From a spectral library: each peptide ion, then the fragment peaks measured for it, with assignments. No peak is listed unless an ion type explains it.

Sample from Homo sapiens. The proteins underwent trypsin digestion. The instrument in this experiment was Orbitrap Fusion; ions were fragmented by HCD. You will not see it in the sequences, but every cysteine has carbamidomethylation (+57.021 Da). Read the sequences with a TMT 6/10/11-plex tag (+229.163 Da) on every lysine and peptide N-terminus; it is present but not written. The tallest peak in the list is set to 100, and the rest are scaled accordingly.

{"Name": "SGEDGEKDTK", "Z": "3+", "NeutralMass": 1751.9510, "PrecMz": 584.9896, "peakList": [[230.169,100,"intact tag"],[289.205,7,"a1"],[317.201,8,"b1"],[374.222,5,"b2"],[376.274,17,"y1"],[477.323,57,"y2"],[503.266,13,"b3"],[568.337,58,"y6++"],[579.318,11,"prec-NH3+++"],[592.352,13,"y3"],[618.290,57,"b4"],[625.858,5,"y7++"],[638.825,31,"b8++"],[689.358,5,"b9++"],[718.877,10,"y9++"],[804.362,11,"b6"]]}
Match probability: 99%

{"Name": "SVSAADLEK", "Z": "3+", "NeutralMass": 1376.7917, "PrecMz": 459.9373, "peakList": [[230.170,57,"intact tag"],[317.202,9,"b1"],[376.274,100,"y1"],[416.271,5,"b2"],[485.291,6,"b3-H2O"],[487.305,13,"y2-H2O"],[503.303,19,"b3"],[505.316,39,"y2"],[546.344,6,"a4"],[574.338,35,"b4"],[618.400,7,"y3"],[645.374,11,"b5"],[733.428,7,"y4"],[760.398,36,"b6"]]}
Match probability: 99%